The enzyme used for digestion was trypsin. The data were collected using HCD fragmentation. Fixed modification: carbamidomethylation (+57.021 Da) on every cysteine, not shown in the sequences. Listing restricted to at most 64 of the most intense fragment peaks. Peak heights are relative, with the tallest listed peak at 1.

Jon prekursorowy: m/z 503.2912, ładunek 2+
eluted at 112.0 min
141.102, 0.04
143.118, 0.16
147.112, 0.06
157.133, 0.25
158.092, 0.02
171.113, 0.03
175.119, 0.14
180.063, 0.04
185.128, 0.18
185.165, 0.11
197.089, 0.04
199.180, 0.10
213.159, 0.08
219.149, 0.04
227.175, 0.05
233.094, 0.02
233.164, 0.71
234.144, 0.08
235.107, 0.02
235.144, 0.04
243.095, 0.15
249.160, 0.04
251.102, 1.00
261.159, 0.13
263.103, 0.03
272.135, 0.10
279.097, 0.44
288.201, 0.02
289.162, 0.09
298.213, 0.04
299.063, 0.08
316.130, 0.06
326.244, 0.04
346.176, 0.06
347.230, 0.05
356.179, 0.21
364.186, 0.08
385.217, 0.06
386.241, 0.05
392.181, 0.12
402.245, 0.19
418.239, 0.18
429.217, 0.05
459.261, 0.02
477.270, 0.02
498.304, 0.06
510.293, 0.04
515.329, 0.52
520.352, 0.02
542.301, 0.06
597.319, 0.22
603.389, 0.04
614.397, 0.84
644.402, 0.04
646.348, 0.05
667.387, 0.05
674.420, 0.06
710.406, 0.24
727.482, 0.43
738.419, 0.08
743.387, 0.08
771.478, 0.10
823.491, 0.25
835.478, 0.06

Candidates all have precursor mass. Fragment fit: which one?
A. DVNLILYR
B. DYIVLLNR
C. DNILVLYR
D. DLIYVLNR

B fits best.

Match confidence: 99%
Ions assigned: 158.092 (y1-NH3), 175.119 (y1), 185.165 (int. IV-CO), 199.180 (int. LL-CO), 213.159 (int. IV), 227.175 (int. LL), 251.102 (a2), 272.135 (y2-NH3), 279.097 (b2), 289.162 (y2), 326.244 (int. IVL), 364.186 (a3), 385.217 (y3-NH3), 392.181 (b3), 402.245 (y3), 498.304 (y4-NH3), 515.329 (y4), 614.397 (y5), 727.482 (y6)